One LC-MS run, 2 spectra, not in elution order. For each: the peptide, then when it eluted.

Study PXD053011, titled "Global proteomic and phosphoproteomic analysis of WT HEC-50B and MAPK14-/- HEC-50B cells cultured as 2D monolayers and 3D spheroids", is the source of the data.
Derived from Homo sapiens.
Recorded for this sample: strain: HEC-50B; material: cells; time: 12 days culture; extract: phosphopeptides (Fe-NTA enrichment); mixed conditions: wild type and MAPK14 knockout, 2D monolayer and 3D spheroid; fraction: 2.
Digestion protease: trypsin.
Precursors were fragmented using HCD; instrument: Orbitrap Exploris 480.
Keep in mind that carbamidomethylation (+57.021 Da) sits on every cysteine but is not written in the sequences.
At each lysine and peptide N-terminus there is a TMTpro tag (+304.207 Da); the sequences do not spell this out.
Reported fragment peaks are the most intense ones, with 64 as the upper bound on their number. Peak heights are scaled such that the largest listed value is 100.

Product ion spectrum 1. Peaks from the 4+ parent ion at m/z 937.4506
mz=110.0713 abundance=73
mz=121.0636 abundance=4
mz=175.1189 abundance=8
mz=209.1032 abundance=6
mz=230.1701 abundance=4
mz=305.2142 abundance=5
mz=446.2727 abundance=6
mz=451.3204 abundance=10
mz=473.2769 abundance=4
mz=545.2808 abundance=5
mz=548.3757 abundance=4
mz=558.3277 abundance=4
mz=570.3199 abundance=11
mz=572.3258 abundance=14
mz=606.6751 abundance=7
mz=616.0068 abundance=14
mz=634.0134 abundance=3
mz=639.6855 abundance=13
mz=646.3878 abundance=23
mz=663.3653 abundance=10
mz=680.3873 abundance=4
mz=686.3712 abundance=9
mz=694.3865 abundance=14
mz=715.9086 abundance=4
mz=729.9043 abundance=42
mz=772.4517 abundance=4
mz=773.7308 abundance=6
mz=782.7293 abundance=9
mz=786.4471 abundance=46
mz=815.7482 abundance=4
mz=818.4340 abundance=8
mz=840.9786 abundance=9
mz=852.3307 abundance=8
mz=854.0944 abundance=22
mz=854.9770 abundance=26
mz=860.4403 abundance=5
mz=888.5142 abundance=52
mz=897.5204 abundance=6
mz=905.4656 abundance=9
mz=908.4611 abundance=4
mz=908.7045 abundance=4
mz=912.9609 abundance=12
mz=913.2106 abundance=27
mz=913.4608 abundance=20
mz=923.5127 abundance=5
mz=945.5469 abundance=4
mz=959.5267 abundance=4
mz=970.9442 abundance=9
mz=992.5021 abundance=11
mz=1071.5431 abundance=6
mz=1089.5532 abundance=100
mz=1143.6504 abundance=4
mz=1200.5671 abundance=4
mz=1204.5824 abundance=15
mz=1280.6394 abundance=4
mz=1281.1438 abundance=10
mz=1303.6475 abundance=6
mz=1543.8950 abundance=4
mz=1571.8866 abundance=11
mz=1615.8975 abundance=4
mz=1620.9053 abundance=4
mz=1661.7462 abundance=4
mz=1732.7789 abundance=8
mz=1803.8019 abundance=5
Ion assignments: y1 +R (175.1189) | y4 +SLA (446.2727) | y6 +SI (646.3878) | y8 +GD (818.4340) | y9 +S (905.4656) | y10 +S (992.5021) | y11 +P (1089.5532) | y11++ (545.2808) | y12 +D (1204.5824) | y13 +V (1303.6475) | b6 (945.5469) | b6++ (473.2769) | b8 +PT (1143.6504) | b8++ (572.3258) | b10++ +PF (694.3865) | b11++ +A (729.9043) | b12 +L (1571.8866) | b12++ (786.4471) | b13++ +H (854.9770) | b13+++ (570.3199) | b14++ +H (923.5127) | b14+++ (616.0068) | b15+++ +A (639.6855) | b16+++ +A (663.3653) | y11-H2O (1071.5431) | y16-H3PO4 (1661.7462) | y17-H3PO4 (1732.7789) | y19-H3PO4++ (970.9442) | b21-H3PO4++ (1280.6394) | a12 (1543.8950) | precursor-H3PO4++++ (912.9609) | internal-HA (209.1032) | imm(H) (110.0713) | tag ion (305.2142) | precursor-H3PO4++++ 13C (913.2106) | precursor-H3PO4++++ 13C2 (913.4608) | b21-H3PO4++ 13C (1281.1438)
Top hit: TRPASQPTPFALHHAAS[+79.9663]CEVDPSSGDSISLAR, probability 99%
Retention time: 52.8 min

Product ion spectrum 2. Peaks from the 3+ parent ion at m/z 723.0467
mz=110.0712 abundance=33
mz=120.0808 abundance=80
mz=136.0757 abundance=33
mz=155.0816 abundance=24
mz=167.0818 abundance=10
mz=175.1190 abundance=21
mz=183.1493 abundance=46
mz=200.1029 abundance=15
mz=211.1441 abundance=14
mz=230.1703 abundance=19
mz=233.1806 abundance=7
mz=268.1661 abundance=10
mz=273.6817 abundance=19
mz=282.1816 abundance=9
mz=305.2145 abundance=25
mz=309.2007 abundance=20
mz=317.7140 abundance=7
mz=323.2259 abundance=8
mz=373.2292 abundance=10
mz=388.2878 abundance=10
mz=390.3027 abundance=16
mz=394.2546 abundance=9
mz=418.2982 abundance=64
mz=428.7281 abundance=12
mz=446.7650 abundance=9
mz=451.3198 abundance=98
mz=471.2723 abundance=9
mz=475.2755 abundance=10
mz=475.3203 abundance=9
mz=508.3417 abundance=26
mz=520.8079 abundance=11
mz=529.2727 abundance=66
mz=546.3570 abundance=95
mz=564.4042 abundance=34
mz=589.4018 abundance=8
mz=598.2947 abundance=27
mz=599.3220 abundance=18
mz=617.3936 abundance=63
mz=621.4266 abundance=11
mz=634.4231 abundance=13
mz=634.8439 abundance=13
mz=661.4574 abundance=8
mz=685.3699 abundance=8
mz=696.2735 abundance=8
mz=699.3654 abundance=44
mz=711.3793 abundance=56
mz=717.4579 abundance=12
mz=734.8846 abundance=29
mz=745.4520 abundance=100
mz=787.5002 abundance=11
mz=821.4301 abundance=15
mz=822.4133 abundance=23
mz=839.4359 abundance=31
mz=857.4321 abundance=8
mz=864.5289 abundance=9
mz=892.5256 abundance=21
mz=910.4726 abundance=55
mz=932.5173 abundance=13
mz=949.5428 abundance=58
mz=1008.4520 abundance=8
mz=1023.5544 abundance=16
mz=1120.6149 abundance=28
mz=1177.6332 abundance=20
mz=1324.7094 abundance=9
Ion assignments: y1 +R (175.1190) | y4 +PQE (529.2727) | y5 +S[+79.9663] (696.2735) | y8 +AQL (1008.4520) | b1 +I (418.2982) | b2 +Q (546.3570) | b3 +A (617.3936) | b4 +Q (745.4520) | b5 +F (892.5256) | b6 +G (949.5428) | y5-H3PO4 (598.2947) | y6-H3PO4 (711.3793) | y7-H3PO4 (839.4359) | y8-H3PO4 (910.4726) | y9-H3PO4 (1023.5544) | y10-H3PO4 (1120.6149) | y11-H3PO4 (1177.6332) | y12-H3PO4 (1324.7094) | b6-NH3 (932.5173) | a1 (390.3027) | a3 (589.4018) | a4 (717.4579) | a5 (864.5289) | internal-GP (155.0816) | internal-PL-CO (183.1493) | internal-QA (200.1029) | internal-PL (211.1441) | internal-GPL (268.1661) | internal-PLA (282.1816) | imm(F) (120.0808) | tag ion (305.2145)
Top hit: IQAQFGPLAQLS[+79.9663]PQER, probability 99%
Retention time: 68.6 min